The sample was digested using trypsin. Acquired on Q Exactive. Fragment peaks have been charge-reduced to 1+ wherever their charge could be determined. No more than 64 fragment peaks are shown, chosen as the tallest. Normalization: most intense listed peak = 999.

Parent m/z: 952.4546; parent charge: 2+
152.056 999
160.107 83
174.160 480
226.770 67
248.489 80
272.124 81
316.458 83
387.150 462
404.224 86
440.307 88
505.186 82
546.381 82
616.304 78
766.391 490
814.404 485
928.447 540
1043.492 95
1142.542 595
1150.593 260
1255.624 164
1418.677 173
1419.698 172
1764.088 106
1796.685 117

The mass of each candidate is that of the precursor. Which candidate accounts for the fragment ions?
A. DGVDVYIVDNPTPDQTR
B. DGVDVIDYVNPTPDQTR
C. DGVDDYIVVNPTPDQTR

A: DGVDVYIVDNPTPDQTR. Matched b and y ions stand at 9 for A, 7 for B and 6 for C.

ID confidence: 99%
Ion assignments: y3 at 404.224; y5 at 616.304; y7 at 814.404; y8 at 928.447; y10 at 1142.542; y11 at 1255.624; y12 at 1418.677; b3 at 272.124; b4 at 387.150